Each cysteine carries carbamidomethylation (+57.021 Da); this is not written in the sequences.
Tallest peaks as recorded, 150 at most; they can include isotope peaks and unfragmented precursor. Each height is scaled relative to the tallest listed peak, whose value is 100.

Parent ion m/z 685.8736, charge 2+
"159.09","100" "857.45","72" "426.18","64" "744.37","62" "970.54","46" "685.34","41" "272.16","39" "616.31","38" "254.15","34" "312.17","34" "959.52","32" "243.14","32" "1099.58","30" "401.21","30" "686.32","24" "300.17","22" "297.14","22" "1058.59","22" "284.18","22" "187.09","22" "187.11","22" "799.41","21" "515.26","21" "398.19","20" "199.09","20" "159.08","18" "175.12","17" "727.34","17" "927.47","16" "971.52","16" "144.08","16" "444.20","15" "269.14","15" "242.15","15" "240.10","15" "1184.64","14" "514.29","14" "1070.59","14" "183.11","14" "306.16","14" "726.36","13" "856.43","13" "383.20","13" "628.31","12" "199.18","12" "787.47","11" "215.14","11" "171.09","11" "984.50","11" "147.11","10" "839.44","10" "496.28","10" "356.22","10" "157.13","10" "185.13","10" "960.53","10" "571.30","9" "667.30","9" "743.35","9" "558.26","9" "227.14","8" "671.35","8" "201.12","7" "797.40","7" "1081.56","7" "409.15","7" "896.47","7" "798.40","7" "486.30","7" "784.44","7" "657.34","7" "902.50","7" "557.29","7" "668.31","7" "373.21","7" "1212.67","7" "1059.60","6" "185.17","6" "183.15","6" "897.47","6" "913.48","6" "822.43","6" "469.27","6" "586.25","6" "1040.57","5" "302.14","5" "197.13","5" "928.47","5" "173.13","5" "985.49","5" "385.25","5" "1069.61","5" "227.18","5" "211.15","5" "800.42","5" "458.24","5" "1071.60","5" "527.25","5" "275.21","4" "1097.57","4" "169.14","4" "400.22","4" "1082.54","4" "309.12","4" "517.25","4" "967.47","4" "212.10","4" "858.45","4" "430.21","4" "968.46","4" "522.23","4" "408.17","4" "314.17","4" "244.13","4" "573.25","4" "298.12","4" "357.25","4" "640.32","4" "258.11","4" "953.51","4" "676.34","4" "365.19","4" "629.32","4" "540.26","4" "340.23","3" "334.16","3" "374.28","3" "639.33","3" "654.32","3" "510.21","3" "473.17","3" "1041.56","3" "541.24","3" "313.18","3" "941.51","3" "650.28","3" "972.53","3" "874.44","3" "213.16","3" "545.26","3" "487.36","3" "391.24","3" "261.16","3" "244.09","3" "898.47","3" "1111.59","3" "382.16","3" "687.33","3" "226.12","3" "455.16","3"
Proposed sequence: SALELLQTGRDPA 0.99
Precursor mass error: +9.1 ppm
Bond coverage: 10 of 12
Neutral mass: 1369.733 Da
Peaks accounted for: 159.08 [b2+] | 187.11 [y2+] | 254.15 [b3-H2O+] | 272.16 [b3+] | 302.14 [y3+] | 314.17 [int(ALE)] | 356.22 [int(LEL)] | 373.21 [a4+] | 383.20 [b4-H2O+] | 400.22 [int(LQTG)] | 401.21 [b4+] | 430.21 [int(TGRD)] | 458.24 [y4+] | 486.30 [a5+] | 496.28 [b5-H2O+] | 514.29 [b5+] | 515.26 [y5+] | 616.31 [y6+] | 726.36 [y7-H2O+] | 727.34 [y7-NH3+] | 744.37 [y7+] | 839.44 [y8-H2O+] | 857.45 [y8+] | 858.45 [y8+ iso1] | 896.47 [b9-NH3+] | 953.51 [y9-NH3+] | 970.54 [y9+] | 1069.61 [b10+] | 1099.58 [y10+] | 1184.64 [b11+] | 1212.67 [y11+]

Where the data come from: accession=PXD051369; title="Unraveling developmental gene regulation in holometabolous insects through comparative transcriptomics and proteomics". Sample source (organism): Bombyx mori. The sample: material: whole animal; time: egg, freshly laid (white); stage: egg. The digesting enzyme was trypsin. Data were collected with HCD fragmentation on Orbitrap Exploris 480.